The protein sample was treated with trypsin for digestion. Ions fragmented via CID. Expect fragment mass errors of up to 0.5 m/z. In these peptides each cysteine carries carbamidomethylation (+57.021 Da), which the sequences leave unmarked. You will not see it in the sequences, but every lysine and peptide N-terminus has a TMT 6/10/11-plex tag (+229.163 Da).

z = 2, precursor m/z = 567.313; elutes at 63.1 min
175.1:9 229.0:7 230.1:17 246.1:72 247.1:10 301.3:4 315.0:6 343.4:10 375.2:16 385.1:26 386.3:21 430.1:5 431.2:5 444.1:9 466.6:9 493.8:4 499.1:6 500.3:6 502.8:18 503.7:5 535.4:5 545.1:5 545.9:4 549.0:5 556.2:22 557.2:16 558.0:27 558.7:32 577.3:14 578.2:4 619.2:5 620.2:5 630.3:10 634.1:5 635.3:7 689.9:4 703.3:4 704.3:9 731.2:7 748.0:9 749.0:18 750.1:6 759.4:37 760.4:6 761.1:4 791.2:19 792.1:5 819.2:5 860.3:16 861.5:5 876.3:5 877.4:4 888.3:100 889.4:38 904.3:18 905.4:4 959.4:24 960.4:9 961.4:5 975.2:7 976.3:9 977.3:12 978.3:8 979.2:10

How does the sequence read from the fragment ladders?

The neutral mass is 1132.611 Da for the 2+ precursor at m/z 567.313.

y series, read from the C-terminus, beginning at water plus a proton (19.018):
y1 175.1: +156.1 = R
y2 246.1: +71.0 = A
y3 375.2: +129.1 = E
y 791.2: +416.0 = a gap of unknown composition
MH+ - last y ion: 342.4 = L/I with the terminal +229.16

Start at 1.007 (a proton) and follow the b series from the N-terminus:
b1 343.4: +342.4 = L/I with the terminal +229.16
b2 444.1: +100.7 = T
b3 630.3: +186.2 = W
b4 759.4: +129.1 = E
b5 888.3: +128.9 = E
b6 959.4: +71.1 = A
Last b -> MH+ - H2O (whole peptide): 156.2 = R

The assignment is LTWEEAR, and calculation gives its mass as 1132.608 Da. The ladders do not distinguish L from I.

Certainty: very likely
Fragment assignments: 175.1 (y(1)); 246.1 (y(2)); 375.2 (y(3)); 791.2 (y(6)); 343.4 (b(1)); 444.1 (b(2)); 630.3 (b(3)); 759.4 (b(4)); 888.3 (b(5)); 959.4 (b(6)); 229.0 (y(2)-17); 558.7 (parent-18^2); 760.4 (b(4) isotope); 792.1 (y(6) isotope); 889.4 (b(5) isotope); 960.4 (b(6) isotope)